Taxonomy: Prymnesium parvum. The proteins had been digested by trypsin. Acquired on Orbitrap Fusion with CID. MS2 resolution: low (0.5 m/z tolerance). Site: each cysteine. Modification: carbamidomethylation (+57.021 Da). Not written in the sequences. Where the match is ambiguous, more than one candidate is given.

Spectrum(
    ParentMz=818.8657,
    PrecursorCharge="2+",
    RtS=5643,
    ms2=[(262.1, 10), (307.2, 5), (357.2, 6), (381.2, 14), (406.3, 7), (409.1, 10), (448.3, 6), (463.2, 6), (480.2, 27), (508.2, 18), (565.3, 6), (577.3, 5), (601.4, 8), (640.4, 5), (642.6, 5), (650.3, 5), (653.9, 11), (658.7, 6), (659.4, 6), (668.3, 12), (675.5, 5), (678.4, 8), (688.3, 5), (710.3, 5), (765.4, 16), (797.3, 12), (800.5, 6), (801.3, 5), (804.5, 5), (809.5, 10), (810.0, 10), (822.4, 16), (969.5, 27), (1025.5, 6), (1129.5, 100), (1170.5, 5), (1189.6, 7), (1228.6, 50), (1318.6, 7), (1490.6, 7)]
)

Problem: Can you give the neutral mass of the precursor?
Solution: It comes to 1635.717 Da, via (m/z − 1.00728) × 2.

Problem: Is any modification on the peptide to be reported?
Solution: No, nothing to report.

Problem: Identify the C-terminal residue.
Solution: K (lysine).

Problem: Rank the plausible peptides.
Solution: GFGFVCFGSTEEATK
ID confidence: confident, 99%
Alternatives: none

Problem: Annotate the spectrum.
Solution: 262.1 b(3), 381.2 a(4), 409.1 b(4), 448.3 y(4), 480.2 a(5), 508.2 b(5), 565.3 y(10)++, 577.3 y(5), 640.4 a(6), 650.3 b(6)-H2O, 668.3 b(6), 678.4 y(6), 688.3 y(12)++, 765.4 y(7), 797.3 b(7)-H2O, 804.5 y(8)-H2O, 810.0 parent-H2O++, 822.4 y(8), 969.5 y(9), 1129.5 y(10), 1189.6 b(11), 1228.6 y(11), 1318.6 b(12), 1490.6 b(14)

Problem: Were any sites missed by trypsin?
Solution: Zero missed sites.

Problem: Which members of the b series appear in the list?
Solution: b3, b4, b5, b6, b11, b12 and b14.

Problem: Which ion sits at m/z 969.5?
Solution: The peak at m/z 969.5 belongs to y(9), i.e. the last 9 residues (FGSTEEATK), charge 1+.